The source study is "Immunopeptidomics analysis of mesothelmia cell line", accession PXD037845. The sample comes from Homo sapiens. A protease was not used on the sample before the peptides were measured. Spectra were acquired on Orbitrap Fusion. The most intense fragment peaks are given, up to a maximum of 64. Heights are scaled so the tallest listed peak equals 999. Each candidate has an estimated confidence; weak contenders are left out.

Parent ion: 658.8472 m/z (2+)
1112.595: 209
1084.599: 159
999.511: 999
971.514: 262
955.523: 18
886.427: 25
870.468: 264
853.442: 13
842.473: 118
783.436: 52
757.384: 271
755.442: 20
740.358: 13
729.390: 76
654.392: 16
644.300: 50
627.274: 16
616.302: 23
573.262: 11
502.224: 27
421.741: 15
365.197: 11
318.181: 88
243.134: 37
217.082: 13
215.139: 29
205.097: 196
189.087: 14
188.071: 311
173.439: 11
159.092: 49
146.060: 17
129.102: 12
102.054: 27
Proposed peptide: SEERAALLELW [0.99]
Mods: none; Chemical formula: C59H93N15O19; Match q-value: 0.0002; Protein match: Spectrin alpha chain, non-erythrocytic 1 (SPTAN1, Q13813); Location: 446-456
Peak identities: {"y1 +W": 205.097, "y2 +L": 318.181, "b2 +SE": 217.082, "b4 +ER": 502.224, "b5 +A": 573.262, "b6 +A": 644.300, "b7 +L": 757.384, "b8 +L": 870.468, "b9 +E": 999.511, "b10 +L": 1112.595, "b6-NH3": 627.274, "b7-NH3": 740.358, "b8-NH3": 853.442, "a2": 189.087, "a6": 616.302, "a7": 729.390, "a8": 842.473, "a9": 971.514, "a10": 1084.599, "int(LE-CO)": 215.139, "int(LE)": 243.134, "Imm-E": 102.054, "Imm-W": 159.092}